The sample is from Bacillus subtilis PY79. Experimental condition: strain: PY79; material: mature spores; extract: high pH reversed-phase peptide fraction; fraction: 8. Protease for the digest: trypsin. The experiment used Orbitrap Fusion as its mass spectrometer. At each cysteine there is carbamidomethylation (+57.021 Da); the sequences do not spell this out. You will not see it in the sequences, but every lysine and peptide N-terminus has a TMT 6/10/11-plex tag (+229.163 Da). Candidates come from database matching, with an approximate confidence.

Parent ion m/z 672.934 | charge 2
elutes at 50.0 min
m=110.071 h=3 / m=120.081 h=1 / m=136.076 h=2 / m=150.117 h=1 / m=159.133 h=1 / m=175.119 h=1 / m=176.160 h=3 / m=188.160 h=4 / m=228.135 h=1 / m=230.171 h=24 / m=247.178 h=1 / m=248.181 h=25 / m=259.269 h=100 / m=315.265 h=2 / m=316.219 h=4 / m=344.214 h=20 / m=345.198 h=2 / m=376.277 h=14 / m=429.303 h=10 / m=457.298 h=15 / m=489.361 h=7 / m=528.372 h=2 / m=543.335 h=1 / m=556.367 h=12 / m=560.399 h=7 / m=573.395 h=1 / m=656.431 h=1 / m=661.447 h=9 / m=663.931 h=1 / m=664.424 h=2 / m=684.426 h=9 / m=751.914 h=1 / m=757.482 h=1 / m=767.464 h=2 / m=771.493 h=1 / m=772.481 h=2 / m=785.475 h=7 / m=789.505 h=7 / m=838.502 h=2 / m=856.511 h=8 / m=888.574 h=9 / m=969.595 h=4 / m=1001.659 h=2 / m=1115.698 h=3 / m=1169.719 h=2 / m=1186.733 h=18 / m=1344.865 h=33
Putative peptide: NIVQTAIK
Certainty: confident, 99%
Modified residues: only the fixed ones
Monoisotopic mass: 1343.8542 Da
Matched intensity: 55%
Backbone bonds with an ion: 7 of 7
From protein: Glucose 1-dehydrogenase (gdh, P12310)
Protein positions: 74-81
Protein's organism: Bacillus subtilis
Measured neutral mass: 1343.853 Da
Assignments: whole tag (230.171) | a1 (316.219) | b1 (344.214) | y1 (376.277) | a2 (429.303) | b2 (457.298) | y2 (489.361) | a3 (528.372) | b3 (556.367) | y3 (560.399) | a4 (656.431) | y4 (661.447) | parent-H2O++ (663.931) | parent-NH3++ (664.424) | b4 (684.426) | a5 (757.482) | b5-H2O (767.464) | y5-H2O (771.493) | y5-NH3 (772.481) | b5 (785.475) | y5 (789.505) | b6-H2O (838.502) | b6 (856.511) | y6 (888.574) | b7 (969.595) | y7 (1001.659) | parent (1344.865)